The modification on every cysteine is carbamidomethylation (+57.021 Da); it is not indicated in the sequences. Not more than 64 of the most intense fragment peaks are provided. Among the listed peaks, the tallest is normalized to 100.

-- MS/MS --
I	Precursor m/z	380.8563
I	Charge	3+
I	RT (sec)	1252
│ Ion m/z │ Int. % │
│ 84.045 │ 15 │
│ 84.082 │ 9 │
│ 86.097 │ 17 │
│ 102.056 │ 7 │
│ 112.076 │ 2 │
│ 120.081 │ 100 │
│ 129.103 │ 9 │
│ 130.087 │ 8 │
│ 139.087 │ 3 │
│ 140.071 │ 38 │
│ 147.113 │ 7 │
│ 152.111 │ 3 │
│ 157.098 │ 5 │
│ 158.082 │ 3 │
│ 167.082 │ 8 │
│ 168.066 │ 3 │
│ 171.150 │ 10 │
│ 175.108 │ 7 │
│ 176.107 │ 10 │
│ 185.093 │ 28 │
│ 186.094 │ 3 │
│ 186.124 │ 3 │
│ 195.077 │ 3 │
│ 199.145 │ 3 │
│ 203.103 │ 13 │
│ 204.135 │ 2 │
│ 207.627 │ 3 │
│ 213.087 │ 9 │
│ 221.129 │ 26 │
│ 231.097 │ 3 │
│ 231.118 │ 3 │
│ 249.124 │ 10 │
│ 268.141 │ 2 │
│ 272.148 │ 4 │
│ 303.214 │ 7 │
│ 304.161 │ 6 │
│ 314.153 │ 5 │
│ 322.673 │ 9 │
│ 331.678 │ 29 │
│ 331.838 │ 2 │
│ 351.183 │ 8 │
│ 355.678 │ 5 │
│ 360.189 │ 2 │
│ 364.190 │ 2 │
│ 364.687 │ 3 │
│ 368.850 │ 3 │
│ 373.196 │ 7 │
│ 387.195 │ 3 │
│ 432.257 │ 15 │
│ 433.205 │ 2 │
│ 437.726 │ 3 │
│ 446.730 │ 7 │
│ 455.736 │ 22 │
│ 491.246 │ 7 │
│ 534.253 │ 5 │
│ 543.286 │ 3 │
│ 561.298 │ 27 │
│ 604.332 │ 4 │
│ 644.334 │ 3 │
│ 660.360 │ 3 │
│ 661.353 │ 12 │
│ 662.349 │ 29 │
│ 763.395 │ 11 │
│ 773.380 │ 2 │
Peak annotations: y1 +K 147.113; y2 +R 303.214; y2++ 152.111; y3 +E 432.257; y4 +E 561.298; y5 +T 662.349; y5++ 331.678; y6 +T 763.395; y7++ +F 455.736; y7+++ 304.161; b2 +ET 231.097; y1-H2O 129.103; y1-NH3 130.087; y3-H2O++ 207.627; y4-H2O 543.286; y4-H2O++ 272.148; y5-H2O 644.334; y5-H2O++ 322.673; y6-H2O++ 373.196; y7-H2O++ 446.730; b2-H2O 213.087; a1 102.056; a2 203.103; internal-TF-CO 221.129; internal-TF 249.124; E-H2O immonium 84.045; K-NH3 immonium 84.082; F immonium 120.081
Possible identities:
* ETFTTEERK (confident)
Bond coverage: 7 of 8
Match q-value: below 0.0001
Protein match: 2-oxoadipate dehydrogenase complex component E1 (Dhtkd1, A2ATU0)
Neutral mass: 1139.547 Da

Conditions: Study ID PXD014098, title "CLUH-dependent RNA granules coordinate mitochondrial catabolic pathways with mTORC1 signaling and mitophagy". The biological source of the sample is Mus musculus. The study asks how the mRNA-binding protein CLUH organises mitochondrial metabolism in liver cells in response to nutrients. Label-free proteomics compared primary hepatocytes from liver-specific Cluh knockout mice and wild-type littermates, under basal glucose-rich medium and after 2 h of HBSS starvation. Recorded for this sample: material: primary hepatocytes; genotype: liver-specific Cluh knockout. Proteins were cut into peptides with trypsin. Acquisition: HCD on Q Exactive.